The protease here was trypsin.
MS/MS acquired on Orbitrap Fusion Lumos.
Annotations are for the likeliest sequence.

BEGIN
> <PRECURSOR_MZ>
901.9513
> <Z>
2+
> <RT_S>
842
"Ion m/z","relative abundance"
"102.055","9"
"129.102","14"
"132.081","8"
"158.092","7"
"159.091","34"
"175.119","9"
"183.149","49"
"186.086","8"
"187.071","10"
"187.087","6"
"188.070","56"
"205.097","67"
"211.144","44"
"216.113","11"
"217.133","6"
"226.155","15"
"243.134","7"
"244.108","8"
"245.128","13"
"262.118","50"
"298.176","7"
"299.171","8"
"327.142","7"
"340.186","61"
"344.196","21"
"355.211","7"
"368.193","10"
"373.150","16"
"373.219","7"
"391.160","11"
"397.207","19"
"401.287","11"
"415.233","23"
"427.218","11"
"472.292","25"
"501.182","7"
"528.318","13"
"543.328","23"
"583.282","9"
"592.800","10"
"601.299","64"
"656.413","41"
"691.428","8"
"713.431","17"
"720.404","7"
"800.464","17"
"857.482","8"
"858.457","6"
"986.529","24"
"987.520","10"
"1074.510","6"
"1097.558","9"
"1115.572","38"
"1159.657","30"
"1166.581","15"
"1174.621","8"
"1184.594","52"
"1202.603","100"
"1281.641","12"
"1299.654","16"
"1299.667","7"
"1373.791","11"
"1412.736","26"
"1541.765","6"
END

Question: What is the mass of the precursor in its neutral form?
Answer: Take the m/z, subtract 1.00728, multiply what remains by 2, and you get 1801.888 Da.

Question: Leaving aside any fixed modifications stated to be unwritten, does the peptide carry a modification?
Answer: Nope.

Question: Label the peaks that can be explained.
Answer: 102.055 (imm. E), 159.091 (imm. W), 183.149 (internal PL-CO), 187.071 (internal GE), 187.087 (y1-H2O), 205.097 (y1), 211.144 (internal PL), 217.133 (internal PF-CO), 226.155 (b2), 243.134 (internal LE), 244.108 (y2-H2O), 245.128 (internal PF), 262.118 (y2), 298.176 (internal SPL), 340.186 (internal PLE), 344.196 (internal PFV), 355.211 (b3-H2O), 373.150 (y3-H2O), 373.219 (b3), 391.160 (y3), 397.207 (internal PLEG), 415.233 (internal PFVA), 427.218 (internal ESPL), 472.292 (b4), 528.318 (internal PFVAL), 543.328 (b5), 583.282 (y5-H2O), 592.800 (b12-H2O(2+)), 601.299 (y5), 656.413 (b6), 713.431 (b7), 800.464 (b8), 857.482 (b9), 986.529 (b10), 1097.558 (b11-H2O), 1115.572 (b11), 1184.594 (b12-H2O), 1202.603 (b12), 1281.641 (b13-H2O), 1299.654 (b13), 1412.736 (b14)

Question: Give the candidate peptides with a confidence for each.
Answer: KPFVALGSGEESPLEGW (prob. 99%)

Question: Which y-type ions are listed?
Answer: y1, y2, y3 and y5.

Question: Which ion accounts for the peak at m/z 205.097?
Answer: m/z 205.097 is y1: the last residue (W), charge 1+.